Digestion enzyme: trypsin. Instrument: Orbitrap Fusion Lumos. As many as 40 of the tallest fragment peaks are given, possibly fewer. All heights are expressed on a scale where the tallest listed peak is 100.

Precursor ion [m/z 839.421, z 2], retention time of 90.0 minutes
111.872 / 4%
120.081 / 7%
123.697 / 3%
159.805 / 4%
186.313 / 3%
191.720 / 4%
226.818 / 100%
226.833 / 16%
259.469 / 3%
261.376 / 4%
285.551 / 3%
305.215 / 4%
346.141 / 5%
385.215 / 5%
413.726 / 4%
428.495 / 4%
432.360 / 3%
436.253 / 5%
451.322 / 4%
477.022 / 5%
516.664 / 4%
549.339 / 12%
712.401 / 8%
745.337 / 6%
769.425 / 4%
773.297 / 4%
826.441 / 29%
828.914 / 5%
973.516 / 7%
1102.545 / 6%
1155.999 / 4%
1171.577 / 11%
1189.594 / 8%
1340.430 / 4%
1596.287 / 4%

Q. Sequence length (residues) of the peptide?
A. The peptide has 12 residues.

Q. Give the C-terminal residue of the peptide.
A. Glutamate (E).

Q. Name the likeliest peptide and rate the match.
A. (+304.21)-MIYGGFESIIDE 0.99

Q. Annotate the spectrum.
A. 120.081 immonium F; 305.215 cleaved tag; 436.253 b1; 549.339 b2; 712.401 b3; 769.425 b4; 826.441 b5; 973.516 b6; 1102.545 b7; 1171.577 b8-H2O; 1189.594 b8

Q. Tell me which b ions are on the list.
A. b1, b2, b3, b4, b5, b6, b7 and b8.

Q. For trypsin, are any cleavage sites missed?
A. Count: 0.

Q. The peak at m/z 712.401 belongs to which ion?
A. The peak at m/z 712.401 is assigned to b3, which represents the first 3 residues (MIY), charge 1+.